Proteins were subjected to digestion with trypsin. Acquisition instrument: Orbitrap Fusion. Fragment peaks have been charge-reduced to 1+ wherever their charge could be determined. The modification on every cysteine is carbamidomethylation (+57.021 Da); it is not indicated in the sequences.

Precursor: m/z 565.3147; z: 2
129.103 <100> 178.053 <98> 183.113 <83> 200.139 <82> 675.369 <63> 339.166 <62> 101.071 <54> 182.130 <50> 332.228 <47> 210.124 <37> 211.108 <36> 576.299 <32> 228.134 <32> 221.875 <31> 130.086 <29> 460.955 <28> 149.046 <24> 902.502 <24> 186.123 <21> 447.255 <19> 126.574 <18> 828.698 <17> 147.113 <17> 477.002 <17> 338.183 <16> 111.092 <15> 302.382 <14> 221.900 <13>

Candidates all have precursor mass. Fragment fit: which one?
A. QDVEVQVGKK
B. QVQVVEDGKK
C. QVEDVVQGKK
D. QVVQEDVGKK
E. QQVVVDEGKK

Answer: B

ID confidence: 0.99
Annotated peaks: 101.071 -> a1, 129.103 -> y1-H2O, 130.086 -> y1-NH3, 147.113 -> y1, 186.123 -> internal GK, 200.139 -> a2, 210.124 -> b2-H2O, 211.108 -> b2-NH3, 228.134 -> b2, 332.228 -> y3, 338.183 -> y6²⁺, 339.166 -> b3-NH3, 447.255 -> y4, 576.299 -> y5, 675.369 -> y6, 902.502 -> y8